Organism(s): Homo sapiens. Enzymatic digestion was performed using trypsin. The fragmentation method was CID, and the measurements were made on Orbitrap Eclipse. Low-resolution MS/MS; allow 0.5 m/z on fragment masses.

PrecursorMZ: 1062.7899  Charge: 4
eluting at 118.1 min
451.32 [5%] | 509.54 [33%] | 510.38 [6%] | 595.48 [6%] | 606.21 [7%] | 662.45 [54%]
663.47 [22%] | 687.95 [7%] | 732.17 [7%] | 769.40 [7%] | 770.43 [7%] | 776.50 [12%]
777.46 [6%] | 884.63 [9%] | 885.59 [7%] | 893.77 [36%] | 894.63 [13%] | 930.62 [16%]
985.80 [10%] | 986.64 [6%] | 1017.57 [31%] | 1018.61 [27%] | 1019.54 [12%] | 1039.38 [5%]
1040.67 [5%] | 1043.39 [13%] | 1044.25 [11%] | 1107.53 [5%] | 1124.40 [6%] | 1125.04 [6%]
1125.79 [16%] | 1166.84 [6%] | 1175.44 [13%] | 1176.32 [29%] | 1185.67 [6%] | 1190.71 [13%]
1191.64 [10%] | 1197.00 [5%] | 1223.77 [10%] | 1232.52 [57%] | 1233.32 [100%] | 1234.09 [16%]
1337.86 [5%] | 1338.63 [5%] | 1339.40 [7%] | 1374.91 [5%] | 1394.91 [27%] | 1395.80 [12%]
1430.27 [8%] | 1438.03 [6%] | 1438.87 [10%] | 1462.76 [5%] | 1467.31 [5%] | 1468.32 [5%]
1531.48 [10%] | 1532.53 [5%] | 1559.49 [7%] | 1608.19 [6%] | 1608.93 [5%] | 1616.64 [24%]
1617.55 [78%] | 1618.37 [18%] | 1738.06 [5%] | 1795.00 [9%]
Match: (tmtpro)-LNVFK(tmtpro)NDQDTWDYTNPNLSGQGDPGSNPNK(tmtpro)
Confidence: secure, 99%
Also possible: none in contention
Mods: a TMTpro tag on the N-terminus, a TMTpro tag on K5 and a TMTpro tag on K30; Formula: C167[13C]21H286N44[15N]6O61; Monoisotopic mass: 4247.1341 Da; Error: -0.9 ppm; Explained intensity: 49%; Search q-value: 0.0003; Protein match: Heterogeneous nuclear ribonucleoprotein L (HNRNPL, P14866); Residues: 273-302; Species: Homo sapiens; Stretches of unproven order: L1-K5, D7-T10, Y13-T14, P16-N17, L18-S19, G20-Q21, G22-D23, P24-S26, P28-N29
Explained peaks: y1 at 451.32, y3 at 662.45, y4 at 776.50, y7 at 1017.57, y7++ at 509.54, y9++ at 595.48, y11 at 1374.91, y11++ at 687.95, y15++ at 893.77, y20++ at 1233.32, y24++ at 1462.76, b5++ at 606.21, b11++ at 985.80, b12++ at 1043.39, b14++ at 1175.44, b15++ at 1232.52, b17++ at 1337.86, b19++ at 1438.03, b23++ at 1616.64, y15-H2O++ at 884.63, y3 M+1 at 663.47, y4 M+1 at 777.46